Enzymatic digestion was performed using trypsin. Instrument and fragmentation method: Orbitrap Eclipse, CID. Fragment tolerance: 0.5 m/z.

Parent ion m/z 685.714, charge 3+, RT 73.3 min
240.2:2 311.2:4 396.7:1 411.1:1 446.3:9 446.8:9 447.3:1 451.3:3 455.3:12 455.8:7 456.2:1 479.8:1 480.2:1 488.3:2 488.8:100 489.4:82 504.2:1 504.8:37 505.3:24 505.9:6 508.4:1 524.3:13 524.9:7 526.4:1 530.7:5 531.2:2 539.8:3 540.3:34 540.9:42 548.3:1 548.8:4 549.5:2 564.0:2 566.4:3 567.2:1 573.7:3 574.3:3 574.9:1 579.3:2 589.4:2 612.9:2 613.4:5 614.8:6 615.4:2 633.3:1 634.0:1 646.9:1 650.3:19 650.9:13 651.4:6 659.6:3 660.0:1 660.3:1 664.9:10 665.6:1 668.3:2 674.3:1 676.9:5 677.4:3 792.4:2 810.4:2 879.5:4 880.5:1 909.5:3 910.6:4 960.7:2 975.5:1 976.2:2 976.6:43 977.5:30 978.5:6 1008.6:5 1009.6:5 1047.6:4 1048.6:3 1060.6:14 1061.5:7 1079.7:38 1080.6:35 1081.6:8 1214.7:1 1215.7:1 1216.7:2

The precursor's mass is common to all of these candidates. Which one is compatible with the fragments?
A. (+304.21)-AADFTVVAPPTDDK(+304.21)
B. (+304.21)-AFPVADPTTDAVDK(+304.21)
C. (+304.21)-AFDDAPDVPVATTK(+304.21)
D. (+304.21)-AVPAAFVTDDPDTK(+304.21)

A = (+304.21)-AADFTVVAPPTDDK(+304.21). Tally of matched b and y ions: 14 for A, 4 for B, 1 for C and 5 for D.

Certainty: 99%
Assignments: [(451.3, "y(1)"), (566.4, "y(2)"), (879.5, "y(5)"), (976.6, "y(6)"), (488.8, "y(6)²⁺"), (1047.6, "y(7)"), (524.3, "y(7)²⁺"), (573.7, "y(8)²⁺"), (810.4, "b(5)"), (909.5, "b(6)"), (455.3, "b(6)²⁺"), (1008.6, "b(7)"), (504.8, "b(7)²⁺"), (1079.7, "b(8)"), (540.3, "b(8)²⁺"), (664.9, "y(10)-H2O²⁺"), (880.5, "y(5) iso1"), (977.5, "y(6) iso1"), (1048.6, "y(7) iso1")]